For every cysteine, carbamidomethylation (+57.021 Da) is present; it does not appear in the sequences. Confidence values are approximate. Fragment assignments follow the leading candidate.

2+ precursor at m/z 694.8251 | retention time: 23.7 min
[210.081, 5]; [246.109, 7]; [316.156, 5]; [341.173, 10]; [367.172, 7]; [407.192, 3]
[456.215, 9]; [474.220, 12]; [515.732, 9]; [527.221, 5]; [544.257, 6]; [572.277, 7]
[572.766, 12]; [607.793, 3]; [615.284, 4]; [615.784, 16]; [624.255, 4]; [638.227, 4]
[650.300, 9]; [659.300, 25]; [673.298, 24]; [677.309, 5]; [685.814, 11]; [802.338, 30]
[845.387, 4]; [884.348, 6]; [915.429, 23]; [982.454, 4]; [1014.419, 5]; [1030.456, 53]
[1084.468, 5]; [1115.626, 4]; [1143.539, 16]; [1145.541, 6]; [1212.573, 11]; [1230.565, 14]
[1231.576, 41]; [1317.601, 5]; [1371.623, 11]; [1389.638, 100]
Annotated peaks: b3 at 246.11 | y3 at 407.19 | b5-18 at 456.22 | b5 at 474.22 | y8^2+ at 515.73 | y4-17 at 527.22 | y4 at 544.26 | y9^2+ at 572.28 | y10^2+ at 615.78 | y11-18^2+ at 650.30 | y11^2+ at 659.30 | y5 at 673.30 | precursor-18^2+ at 685.81 | y6 at 802.34 | b8 at 845.39 | y7 at 915.43 | b9 at 982.45 | y8 at 1030.46 | y9 at 1143.54 | y10-18 at 1212.57 | y10 at 1230.57 | y11 at 1317.60
Possible sequences:
- ASSLDLEEHMEK [0.99]
Modifications: none
Molecular formula: C57H93N15O23S
Monoisotopic mass: 1387.6289 Da
Error: +4.8 ppm
Explained intensity: 56%
Cleavages seen: 9 of 11
From protein: Regulator of cell morphogenesis and NO signaling (SAMN05444388_11232, A0A1M6ZMF3)
Neutral mass: 1387.636 Da
Residues the ladder does not order: M10-K12

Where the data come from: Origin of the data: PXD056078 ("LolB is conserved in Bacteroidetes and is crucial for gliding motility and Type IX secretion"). Taxonomy: Flavobacterium johnsoniae. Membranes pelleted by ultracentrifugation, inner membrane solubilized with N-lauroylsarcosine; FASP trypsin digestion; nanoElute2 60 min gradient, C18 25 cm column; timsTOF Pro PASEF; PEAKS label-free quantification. Peptides were produced with trypsin as the protease. Recorded on timsTOF Pro.